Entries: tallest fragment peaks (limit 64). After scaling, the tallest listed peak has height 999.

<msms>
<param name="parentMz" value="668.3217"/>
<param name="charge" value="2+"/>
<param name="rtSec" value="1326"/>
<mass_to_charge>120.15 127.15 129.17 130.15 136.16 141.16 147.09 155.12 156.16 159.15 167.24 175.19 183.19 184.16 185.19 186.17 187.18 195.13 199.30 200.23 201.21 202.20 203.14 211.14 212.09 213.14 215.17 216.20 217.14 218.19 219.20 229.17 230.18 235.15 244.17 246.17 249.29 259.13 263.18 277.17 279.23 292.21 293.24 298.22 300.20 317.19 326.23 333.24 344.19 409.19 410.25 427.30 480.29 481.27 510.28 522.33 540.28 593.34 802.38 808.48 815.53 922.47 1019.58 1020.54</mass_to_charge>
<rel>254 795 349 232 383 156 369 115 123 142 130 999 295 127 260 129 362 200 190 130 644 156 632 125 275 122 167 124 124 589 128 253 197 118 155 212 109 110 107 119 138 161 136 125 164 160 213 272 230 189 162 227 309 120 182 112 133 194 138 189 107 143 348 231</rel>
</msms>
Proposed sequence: AMNPNNTIFDAK
ID confidence: very strong, 99%
Theoretical neutral mass: 1334.6289 Da
Matched intensity: 44%
Observed mass: 1334.629 Da
Residues the ladder does not order: A1-M2, N6-T7
Ion assignments: 147.09 (y1 +K) | 218.19 (y2 +A) | 333.24 (y3 +D) | 480.29 (y4 +F) | 593.34 (y5 +I) | 808.48 (y7 +NT) | 922.47 (y8 +N) | 1019.58 (y9 +P) | 203.14 (b2 +AM) | 317.19 (b3 +N) | 129.17 (y1-18) | 201.21 (y2-17) | 185.19 (b2-18) | 300.20 (b3-17) | 510.28 (b5-18) | 175.19 (a2) | 120.15 (imm F) | 481.27 (y4 isotope) | 1020.54 (y9 isotope)

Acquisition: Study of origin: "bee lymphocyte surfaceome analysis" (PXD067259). The biological material was derived from Apis mellifera. Enzyme: trypsin. Spectra were recorded on Orbitrap Exploris 240 using HCD fragmentation. Fragment masses are of low resolution, good to about 0.5 m/z.